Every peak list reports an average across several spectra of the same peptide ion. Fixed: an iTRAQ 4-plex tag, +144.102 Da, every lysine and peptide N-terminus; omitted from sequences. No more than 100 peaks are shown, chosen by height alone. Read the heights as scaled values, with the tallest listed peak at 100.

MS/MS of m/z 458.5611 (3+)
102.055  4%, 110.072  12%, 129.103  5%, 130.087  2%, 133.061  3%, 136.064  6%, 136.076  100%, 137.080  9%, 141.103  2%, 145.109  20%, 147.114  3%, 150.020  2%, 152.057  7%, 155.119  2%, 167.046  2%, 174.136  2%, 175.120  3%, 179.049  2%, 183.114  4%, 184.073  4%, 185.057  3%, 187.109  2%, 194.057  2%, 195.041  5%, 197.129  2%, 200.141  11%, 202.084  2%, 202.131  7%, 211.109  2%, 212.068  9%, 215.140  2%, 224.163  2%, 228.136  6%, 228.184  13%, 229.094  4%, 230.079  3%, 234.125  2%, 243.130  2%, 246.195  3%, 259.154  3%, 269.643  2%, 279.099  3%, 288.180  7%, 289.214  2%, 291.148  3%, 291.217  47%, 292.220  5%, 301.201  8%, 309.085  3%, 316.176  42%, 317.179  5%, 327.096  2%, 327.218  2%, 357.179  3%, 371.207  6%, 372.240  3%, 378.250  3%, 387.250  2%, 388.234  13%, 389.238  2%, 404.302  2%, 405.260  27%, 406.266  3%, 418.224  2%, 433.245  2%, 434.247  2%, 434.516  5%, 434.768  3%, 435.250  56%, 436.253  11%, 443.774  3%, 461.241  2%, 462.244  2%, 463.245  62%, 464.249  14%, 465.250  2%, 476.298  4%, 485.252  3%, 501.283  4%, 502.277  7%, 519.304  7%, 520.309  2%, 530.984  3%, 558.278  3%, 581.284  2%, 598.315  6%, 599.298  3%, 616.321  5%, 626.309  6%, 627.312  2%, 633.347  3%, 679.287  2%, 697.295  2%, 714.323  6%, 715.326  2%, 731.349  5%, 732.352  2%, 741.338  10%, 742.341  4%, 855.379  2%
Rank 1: GNFYDNNNK
Confidence: almost certain
PTMs: only the fixed ones
Elemental formula: C54[13C]6H88N16[15N]2O19
Calculated mass: 1372.6615 Da
Cleavages seen: 8 of 8
Stretches of unproven order: none
Interpreted peaks: 136.076 imm(Y), 137.080 imm(Y) isotope, 145.109 whole tag, 174.136 a(1), 202.084 internal DN-CO, 202.131 b(1), 229.094 internal NN, 230.079 internal DN, 279.099 internal YD, 288.180 a(2), 291.217 y(1), 292.220 y(1) isotope, 316.176 b(2), 317.179 b(2) isotope, 387.250 y(2)-H2O, 388.234 y(2)-NH3, 389.238 y(2)-NH3 isotope, 405.260 y(2), 406.266 y(2) isotope, 435.250 a(3), 436.253 a(3) isotope, 463.245 b(3), 464.249 b(3) isotope, 465.250 b(3) 2nd isotope, 502.277 y(3)-NH3, 519.304 y(3), 520.309 y(3) isotope, 598.315 a(4), 616.321 y(4)-NH3, 626.309 b(4), 627.312 b(4) isotope, 633.347 y(4), 731.349 y(5)-NH3, 732.352 y(5)-NH3 isotope, 741.338 b(5), 742.341 b(5) isotope, 855.379 b(6)

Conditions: The specimen is from Plasmodium falciparum. The method of fragmentation was HCD.